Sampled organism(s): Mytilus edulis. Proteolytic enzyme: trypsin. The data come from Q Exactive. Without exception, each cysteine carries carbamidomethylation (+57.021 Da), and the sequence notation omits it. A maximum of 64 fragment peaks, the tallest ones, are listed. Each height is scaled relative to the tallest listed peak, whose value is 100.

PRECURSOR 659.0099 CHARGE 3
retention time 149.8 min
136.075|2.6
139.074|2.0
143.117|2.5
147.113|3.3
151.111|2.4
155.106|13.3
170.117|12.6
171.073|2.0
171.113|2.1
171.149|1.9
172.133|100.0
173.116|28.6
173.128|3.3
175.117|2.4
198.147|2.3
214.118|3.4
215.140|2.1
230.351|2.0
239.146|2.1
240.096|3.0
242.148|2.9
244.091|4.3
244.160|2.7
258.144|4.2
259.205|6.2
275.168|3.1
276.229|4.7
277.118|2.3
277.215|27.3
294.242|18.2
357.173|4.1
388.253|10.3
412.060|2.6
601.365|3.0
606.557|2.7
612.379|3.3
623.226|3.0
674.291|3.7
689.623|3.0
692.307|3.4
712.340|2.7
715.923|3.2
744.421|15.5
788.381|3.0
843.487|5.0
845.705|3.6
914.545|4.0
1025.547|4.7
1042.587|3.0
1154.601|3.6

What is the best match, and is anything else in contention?
VNSFDQLEQAVDQILQK (0.99)

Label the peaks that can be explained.
147.113 [y1]; 275.168 [y2]; 388.253 [y3]; 744.421 [y6]; 843.487 [y7]; 1042.587 [y9]; 214.118 [b2]; 258.144 [y2-NH3]; 612.379 [y5-NH3]; 1025.547 [y9-NH3]; 1154.601 [y10-NH3]

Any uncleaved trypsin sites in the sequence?
None.

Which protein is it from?
COL6A (MEDL_21149, A0A8S3RFS8), residues 382 to 398.

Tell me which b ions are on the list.
b2.